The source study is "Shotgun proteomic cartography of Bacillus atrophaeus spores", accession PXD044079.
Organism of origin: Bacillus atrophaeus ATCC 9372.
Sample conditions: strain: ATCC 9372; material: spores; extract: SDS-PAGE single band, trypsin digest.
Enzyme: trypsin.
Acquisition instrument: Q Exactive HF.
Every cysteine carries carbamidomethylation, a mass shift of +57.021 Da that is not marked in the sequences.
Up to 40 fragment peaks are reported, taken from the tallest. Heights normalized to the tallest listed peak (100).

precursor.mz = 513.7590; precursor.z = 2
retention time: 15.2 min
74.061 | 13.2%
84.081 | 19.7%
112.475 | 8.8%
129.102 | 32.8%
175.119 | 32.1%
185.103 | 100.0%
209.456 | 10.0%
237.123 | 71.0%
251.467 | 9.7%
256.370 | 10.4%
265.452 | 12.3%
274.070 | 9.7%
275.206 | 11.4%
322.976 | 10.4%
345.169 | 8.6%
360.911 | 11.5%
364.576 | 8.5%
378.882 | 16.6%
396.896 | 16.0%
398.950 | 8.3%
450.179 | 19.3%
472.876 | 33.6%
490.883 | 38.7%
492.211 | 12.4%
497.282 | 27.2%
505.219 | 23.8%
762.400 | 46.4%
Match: TYDTDGVKK
Probability: 90%
Modified residues: none | Theoretical neutral mass: 1025.5029 Da | Explained intensity: 31% | Bonds covered: 2 of 8 | Measured neutral mass: 1025.503 Da | Stretches of unproven order: T1-Y2, D3-V7
Ion assignments: 275.206 -> y(2), 762.400 -> y(7), 129.102 -> y(1)-H2O, 74.061 -> a(1), 237.123 -> a(2), 84.081 -> immonium K-NH3